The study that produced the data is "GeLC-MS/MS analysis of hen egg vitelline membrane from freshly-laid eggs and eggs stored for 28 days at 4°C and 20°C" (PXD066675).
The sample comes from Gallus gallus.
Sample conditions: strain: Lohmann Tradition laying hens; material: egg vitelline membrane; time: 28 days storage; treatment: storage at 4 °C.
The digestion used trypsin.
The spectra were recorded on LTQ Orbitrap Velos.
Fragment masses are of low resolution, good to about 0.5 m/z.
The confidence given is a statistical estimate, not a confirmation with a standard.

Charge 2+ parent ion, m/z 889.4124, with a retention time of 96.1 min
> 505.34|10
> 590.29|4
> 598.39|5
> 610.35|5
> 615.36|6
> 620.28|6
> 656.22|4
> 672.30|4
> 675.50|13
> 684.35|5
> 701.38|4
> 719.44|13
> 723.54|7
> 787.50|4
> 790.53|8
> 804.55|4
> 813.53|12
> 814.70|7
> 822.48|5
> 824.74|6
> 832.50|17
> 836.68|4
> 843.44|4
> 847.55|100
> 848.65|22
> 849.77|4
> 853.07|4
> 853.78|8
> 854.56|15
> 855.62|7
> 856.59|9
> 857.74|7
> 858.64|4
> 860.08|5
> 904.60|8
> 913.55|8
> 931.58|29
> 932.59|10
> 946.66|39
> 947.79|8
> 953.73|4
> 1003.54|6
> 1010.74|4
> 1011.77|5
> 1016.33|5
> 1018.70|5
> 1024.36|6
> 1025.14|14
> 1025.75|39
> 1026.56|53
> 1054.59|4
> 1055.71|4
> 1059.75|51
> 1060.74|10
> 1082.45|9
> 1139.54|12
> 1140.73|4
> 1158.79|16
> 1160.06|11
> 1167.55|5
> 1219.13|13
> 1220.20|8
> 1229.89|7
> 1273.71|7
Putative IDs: {"C[Carbamidomethyl]SD[Carbamidomethyl]EAVLVGDGLSWGR": "30%", "[Carbamidomethyl]-C[Carbamidomethyl]SDEAVLVGDGLSWGR": "25%", "C[Carbamidomethyl]SDE[Carbamidomethyl]AVLVGDGLSWGR": "20%"}
Observed mass: 1776.810 Da
Assigned peaks for the leading candidate: 847.55: y8; 1059.75: y10; 946.66: y9; 931.58: b8; 848.65: y8 M+1; 832.50: b7; 1158.79: y11; 675.50: y6; 719.44: b6; 932.59: b8 M+1; 505.34: y4; 1060.74: y10 M+1; 947.79: y9 M+1; 790.53: y7; 913.55: b8-H2O; 1229.89: y12; 1273.71: b12; 620.28: b5; 701.38: b6-H2O; 804.55: a7